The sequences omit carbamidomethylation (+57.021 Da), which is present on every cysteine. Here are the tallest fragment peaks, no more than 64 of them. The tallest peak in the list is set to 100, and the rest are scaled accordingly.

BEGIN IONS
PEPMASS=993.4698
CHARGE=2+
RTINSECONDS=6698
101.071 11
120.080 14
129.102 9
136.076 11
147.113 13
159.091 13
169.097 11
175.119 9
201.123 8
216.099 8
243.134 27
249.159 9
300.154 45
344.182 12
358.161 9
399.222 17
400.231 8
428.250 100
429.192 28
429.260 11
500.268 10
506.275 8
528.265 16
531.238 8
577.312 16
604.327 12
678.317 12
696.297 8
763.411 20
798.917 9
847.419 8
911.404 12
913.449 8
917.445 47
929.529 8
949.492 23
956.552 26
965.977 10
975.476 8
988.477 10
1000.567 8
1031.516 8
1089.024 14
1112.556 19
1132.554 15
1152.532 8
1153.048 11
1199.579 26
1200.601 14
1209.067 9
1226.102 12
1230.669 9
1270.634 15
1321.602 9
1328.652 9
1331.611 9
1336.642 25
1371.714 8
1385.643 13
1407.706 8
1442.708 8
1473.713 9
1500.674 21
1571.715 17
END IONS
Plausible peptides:
* IETAADDASYWSVATVMR, 0.99
Modified residues: none
Chemical formula: C86H132N22O30S
Theoretical neutral mass: 1984.9200 Da
Error: +2.5 ppm
Share of listed intensity explained: 26%
Bond coverage: 13 of 17
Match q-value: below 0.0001
Neutral mass: 1984.925 Da
Annotation: 136.08: imm Y; 159.09: imm W; 175.12: y1; 243.13: b2; 344.18: b3; 506.28: y4; 577.31: y5; 763.41: y7; 949.49: y8; 1112.56: y9; 1199.58: y10; 1270.63: y11; 1385.64: y12; 1500.67: y13; 1571.72: y14
Probable co-eluting peptide: AIDVIDETGAAQM[+15.9949]LLPPSK, 2+, precursor 993.02. Ions: 147.11: y1; 300.15: b3; 399.22: b4; 428.25: y4; 1331.61: b13

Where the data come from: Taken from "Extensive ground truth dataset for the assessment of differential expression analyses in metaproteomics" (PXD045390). Cleavage enzyme: trypsin. The peptide ions were fragmented by HCD; the mass spectrometer was Orbitrap Exploris 480.